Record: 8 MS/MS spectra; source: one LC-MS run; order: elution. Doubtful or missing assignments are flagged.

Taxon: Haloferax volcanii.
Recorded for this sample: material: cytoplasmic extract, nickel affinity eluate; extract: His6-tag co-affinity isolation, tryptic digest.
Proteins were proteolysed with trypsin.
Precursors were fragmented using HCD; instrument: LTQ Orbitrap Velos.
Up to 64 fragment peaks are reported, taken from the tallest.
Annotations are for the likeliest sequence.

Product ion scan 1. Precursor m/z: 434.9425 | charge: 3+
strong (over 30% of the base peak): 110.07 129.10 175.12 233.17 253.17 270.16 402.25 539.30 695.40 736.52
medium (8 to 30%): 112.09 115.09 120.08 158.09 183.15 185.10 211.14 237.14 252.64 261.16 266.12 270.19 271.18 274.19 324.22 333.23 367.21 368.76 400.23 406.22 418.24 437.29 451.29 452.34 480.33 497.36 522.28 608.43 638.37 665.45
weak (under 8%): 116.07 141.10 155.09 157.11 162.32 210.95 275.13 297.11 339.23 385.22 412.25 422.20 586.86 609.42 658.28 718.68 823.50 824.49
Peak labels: y1 (175.12); y2 (274.19); y3 (402.25); y4 (539.30); y4 2+ (270.16); y5 (638.37); y6 (695.40); y7 (823.50); y7 2+ (412.25); b2 (270.19); b4 (480.33); b5 (608.43); b6 (665.45); b6 2+ (333.23); b8 2+ (451.29); y1-H2O (157.11); y1-NH3 (158.09); y3-NH3 (385.22); y4-NH3 (522.28); y10-NH3 2+ (586.86); b2-NH3 (253.17); b6-H2O 2+ (324.22); a4 (452.34); internal PL-CO (183.15); internal PL (211.14); internal VH (237.14); internal HQ (266.12); Imm-H (110.07); Imm-R-NH3 (112.09)
Likeliest peptide: IRPLKGVHQVR 99%
Mods: none
Calculated monoisotopic mass: 1301.8044 Da
Measured neutral mass: 1301.806 Da

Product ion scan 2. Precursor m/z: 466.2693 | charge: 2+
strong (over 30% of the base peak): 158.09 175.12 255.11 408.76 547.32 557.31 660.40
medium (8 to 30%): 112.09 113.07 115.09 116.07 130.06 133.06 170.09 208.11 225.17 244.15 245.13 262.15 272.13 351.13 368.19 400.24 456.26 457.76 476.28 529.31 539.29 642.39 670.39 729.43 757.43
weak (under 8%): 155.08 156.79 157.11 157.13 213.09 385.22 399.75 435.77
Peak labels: y1 (175.12); y2 (262.15); y4 (476.28); y5 (547.32); b3 (385.22); b4 (456.26); b6 (670.39); b7 (757.43); y1-NH3 (158.09); y2-NH3 (245.13); y5-H2O (529.31); b3-NH3 (368.19); a6 (642.39); precursor-NH3 2+ (457.76); Imm-R-NH3 (112.09)
Likeliest peptide: VREAITSR 95%
Mods: none
Calculated monoisotopic mass: 930.5247 Da
Measured neutral mass: 930.524 Da

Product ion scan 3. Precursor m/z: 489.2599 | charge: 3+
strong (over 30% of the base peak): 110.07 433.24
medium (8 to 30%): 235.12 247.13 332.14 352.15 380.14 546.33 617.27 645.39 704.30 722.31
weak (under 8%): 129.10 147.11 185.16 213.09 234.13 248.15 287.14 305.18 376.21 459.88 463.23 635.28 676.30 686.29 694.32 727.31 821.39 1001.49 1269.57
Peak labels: y1 (147.11); y3 (305.18); y4 (376.21); y5 (433.24); y6 (546.33); y7 (645.39); b2 (235.12); b4 (463.23); b6 (635.28); b7 (722.31); b8 (821.39); y1-H2O (129.10); b3-H2O (332.14); b6-H2O (617.27); b7-H2O (704.30); a7 (694.32); internal PD (213.09); Imm-H (110.07)
Likeliest peptide: HPDIGDSVVIGAGTK 99%
Mods: none
Calculated monoisotopic mass: 1464.7573 Da
Measured neutral mass: 1464.758 Da

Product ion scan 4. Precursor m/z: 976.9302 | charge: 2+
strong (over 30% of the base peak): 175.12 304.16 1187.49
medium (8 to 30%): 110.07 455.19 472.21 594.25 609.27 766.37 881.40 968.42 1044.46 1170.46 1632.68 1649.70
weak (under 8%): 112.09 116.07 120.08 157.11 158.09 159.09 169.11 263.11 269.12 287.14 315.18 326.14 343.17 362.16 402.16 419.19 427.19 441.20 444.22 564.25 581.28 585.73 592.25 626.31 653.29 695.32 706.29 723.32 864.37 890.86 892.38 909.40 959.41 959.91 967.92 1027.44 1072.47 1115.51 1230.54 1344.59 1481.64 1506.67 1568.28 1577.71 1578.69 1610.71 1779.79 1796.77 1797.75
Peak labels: y1 (175.12); y2 (304.16); y3 (419.19); y5 (653.29); y6 (766.37); y7 (881.40); y7 2+ (441.20); y8 (1044.46); y9 (1230.54); y10 (1344.59); y11 (1481.64); b3 (343.17); b4 (472.21); b5 (609.27); b6 (723.32); b7 (909.40); b8 (1072.47); b9 (1187.49); b9 2+ (594.25); b13 (1649.70); y1-H2O (157.11); y1-NH3 (158.09); y2-NH3 (287.14); y3-NH3 (402.16); y7-NH3 (864.37); y8-NH3 (1027.44); b3-NH3 (326.14); b5-NH3 (592.25); b6-NH3 (706.29); b7-NH3 (892.38); b9-NH3 (1170.46); b9-NH3 2+ (585.73); b13-NH3 (1632.68); a3 (315.18); a4 (444.22); a6 (695.32); precursor-H2O 2+ (967.92); precursor-NH3 2+ (968.42); Imm-H (110.07); Imm-R-NH3 (112.09); Imm-F (120.08); Imm-W (159.09)
Likeliest peptide: RGEEHNWYDLSFDER 99%
Mods: none
Calculated monoisotopic mass: 1951.8449 Da
Measured neutral mass: 1951.846 Da

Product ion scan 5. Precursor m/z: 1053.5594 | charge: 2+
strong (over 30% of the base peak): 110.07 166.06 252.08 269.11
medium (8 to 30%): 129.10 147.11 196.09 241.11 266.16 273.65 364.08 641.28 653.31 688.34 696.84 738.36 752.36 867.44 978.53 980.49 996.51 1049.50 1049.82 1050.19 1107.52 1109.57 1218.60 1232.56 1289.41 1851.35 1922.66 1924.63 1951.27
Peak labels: y1 (147.11); b2 (269.11); b5 (641.28); b7 (867.44); b9 (1109.57); b11 2+ (688.34); b12 2+ (752.36); b16 2+ (980.49); y1-H2O (129.10); a2 (241.11); internal HK (266.16); Imm-H (110.07)
Likeliest peptide: MHKDELLELHEQMVIIK 90%
Mods: none
Calculated monoisotopic mass: 2105.1013 Da
Measured neutral mass: 2105.104 Da

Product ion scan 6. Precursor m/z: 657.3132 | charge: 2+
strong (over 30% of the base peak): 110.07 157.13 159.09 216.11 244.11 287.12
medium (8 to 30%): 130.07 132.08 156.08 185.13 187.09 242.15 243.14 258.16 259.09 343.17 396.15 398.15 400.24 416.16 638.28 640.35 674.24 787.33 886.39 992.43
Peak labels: y2 (287.12); y3 (416.16); y5 (674.24); y6 (787.33); y7 (886.39); b2 (185.13); b3 (242.15); y3-H2O (398.15); a2 (157.13); internal GW-CO (216.11); internal LE (243.14); internal GW (244.11); internal EE (259.09); internal GWV (343.17); internal EEH (396.15); Imm-H (110.07); Imm-W (159.09)
Likeliest peptide: ALGWVLEEEHM 99%
Mods: none
Calculated monoisotopic mass: 1312.6122 Da
Measured neutral mass: 1312.612 Da

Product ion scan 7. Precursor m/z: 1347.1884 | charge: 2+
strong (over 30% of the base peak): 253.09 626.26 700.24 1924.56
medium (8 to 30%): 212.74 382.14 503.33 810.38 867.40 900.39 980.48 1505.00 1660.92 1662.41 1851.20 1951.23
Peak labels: y5 (503.33); b5 (626.26); b7 (810.38); b8 (867.40); b9 (980.48); internal HD (253.09); internal EHD (382.14)
Likeliest peptide: MLEHDIAGLVVTPADDDGEVLGVVTK 60%
Measured neutral mass: 2692.362 Da

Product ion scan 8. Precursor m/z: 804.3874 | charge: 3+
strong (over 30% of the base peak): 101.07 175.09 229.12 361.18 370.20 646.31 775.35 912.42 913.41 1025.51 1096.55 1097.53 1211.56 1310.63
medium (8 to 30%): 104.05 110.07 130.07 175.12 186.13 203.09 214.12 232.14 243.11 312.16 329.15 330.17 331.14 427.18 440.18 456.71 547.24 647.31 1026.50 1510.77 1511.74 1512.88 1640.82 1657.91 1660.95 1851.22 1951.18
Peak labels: y1 (175.12); y2 (232.14); y3 (361.18); y5 (547.24); y6 (646.31); y7 (775.35); y8 (912.42); y8 2+ (456.71); y9 (1025.51); y10 (1096.55); y11 (1211.56); y12 (1310.63); y14 (1510.77); b2 (203.09); b3 (331.14); y12-NH3 2+ (647.31); b4-H2O (427.18); a2 (175.09); internal NV-CO (186.13); internal NV (214.12); internal DL (229.12); internal QN (243.11); internal NVD (329.15); Imm-Q (101.07); Imm-M (104.05); Imm-H (110.07)
Likeliest peptide: MAQNVDLESLVDAIHEVADEGR 99%
Mods: none
Calculated monoisotopic mass: 2410.1435 Da
Measured neutral mass: 2410.140 Da